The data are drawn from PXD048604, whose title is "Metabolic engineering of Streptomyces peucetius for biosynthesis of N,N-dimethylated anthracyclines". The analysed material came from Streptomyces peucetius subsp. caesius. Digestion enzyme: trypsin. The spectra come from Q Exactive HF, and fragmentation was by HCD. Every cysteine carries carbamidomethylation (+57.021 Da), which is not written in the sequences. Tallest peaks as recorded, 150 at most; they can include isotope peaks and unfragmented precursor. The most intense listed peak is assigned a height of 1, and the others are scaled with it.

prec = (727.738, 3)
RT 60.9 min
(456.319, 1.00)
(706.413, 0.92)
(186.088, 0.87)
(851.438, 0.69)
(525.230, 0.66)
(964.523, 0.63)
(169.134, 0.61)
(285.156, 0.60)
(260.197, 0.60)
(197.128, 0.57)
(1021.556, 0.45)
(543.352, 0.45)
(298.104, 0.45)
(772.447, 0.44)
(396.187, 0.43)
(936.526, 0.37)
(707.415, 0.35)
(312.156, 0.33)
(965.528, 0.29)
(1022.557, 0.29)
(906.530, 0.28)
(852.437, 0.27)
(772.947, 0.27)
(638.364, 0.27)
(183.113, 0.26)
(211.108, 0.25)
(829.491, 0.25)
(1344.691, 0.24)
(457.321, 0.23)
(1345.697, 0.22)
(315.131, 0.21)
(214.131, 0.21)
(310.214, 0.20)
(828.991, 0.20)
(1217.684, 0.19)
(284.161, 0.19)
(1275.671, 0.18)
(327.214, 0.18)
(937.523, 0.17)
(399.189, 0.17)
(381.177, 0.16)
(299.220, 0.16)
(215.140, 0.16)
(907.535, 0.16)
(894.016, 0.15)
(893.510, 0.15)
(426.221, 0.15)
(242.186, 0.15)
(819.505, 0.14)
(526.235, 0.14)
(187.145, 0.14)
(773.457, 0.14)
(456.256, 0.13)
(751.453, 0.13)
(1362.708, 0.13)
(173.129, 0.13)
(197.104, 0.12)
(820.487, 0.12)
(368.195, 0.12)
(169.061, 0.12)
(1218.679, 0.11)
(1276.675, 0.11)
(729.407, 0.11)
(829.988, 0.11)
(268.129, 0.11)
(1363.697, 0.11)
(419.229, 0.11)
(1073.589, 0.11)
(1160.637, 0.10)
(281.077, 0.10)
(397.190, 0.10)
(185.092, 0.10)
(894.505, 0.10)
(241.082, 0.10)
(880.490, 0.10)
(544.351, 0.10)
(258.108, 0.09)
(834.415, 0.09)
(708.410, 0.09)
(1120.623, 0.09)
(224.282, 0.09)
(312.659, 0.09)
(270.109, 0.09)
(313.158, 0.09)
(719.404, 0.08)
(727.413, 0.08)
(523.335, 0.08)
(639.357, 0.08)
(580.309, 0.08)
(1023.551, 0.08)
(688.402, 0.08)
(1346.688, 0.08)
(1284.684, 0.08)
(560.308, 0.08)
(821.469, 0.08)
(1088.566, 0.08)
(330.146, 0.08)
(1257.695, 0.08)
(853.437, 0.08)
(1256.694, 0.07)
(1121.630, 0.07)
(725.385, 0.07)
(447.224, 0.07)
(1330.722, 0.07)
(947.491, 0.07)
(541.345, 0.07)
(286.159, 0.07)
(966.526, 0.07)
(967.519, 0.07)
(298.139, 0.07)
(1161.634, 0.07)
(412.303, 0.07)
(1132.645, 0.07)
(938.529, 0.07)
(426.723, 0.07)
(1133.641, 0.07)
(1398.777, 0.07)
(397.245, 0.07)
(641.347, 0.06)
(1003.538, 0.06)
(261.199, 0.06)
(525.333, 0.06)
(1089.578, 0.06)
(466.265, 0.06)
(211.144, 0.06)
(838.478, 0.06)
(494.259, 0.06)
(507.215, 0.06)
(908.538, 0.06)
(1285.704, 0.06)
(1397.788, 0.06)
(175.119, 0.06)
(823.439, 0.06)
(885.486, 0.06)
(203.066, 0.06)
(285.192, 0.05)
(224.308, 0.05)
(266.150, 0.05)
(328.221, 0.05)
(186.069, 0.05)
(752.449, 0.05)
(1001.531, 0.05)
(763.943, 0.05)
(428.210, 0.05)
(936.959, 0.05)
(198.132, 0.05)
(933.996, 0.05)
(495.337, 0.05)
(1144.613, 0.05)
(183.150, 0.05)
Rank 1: (-17.03)-QVGQEIGRIPVDSIYSPVLK, probability 99%
Modifications: cyclisation to pyroglutamate on the N-terminus
Formula: C99H161N25O30
Intensity explained: 76%
Cleavages seen: 15 of 19
Protein match: DNA-directed RNA polymerase subunit alpha (rpoA, A0ABY6IA33)
Residues: 154-173
Peak annotations: y4 456.319; y6 706.413; int(GQ) 186.088; b8 851.438; b5 525.230; b9 964.523; int(PV-CO) 169.134; int(VGQ) 285.156; y2 260.197; int(PV) 197.128; y9 1021.556; y5 543.352; y14^2 772.447; b4 396.187; a9 936.526; y6+i 707.415; int(PVD) 312.156; b9+i 965.528; y9+i 1022.557; y8 906.530; b8+i 852.437; y14^2+i 772.947; a2 183.113; b2 211.108; y15^2+i 829.491; b13-H2O 1344.691; y4+i 457.321; b13-H2O+i 1345.697; int(GQE) 315.131; int(GR) 214.131; int(IPV) 310.214; y15^2 828.991; y11 1217.684; int(SPV) 284.161; b12 1275.671; int(IGR) 327.214; a9+i 937.523; int(PVDS) 399.189; y8+i 907.535; y16^2+i 894.016; y16^2 893.510; b8^2 426.221; y2-H2O 242.186; y7 819.505; b5+i 526.235; int(EIGR) 456.256; b13 1362.708; a4 368.195; y11+i 1218.679; b12+i 1276.675; y15^2+2i 829.988; b3 268.129; b11 1160.637; b4+i 397.190; int(SP) 185.092; y5+i 544.351; int(QE) 258.108; b8-NH3 834.415; y10 1120.623; int(PVD)+i 313.158; y6-H2O 688.402; b8+2i 853.437; y10+i 1121.630; int(YSPV) 447.224; b9-NH3 947.491; int(VGQ)+i 286.159; b9+2i 966.526; b11+i 1161.634; a11 1132.645; a9+2i 938.529; b8^2+i 426.723; a11+i 1133.641; int(SPVL) 397.245; y9-H2O 1003.538; y2+i 261.199; int(IP) 211.144; b5-H2O 507.215; y8+2i 908.538; a8 823.439; int(DS) 203.066; int(SPV-H2O) 266.150; int(IGR)+i 328.221; int(PV)+i 198.132; int(IP-CO) 183.150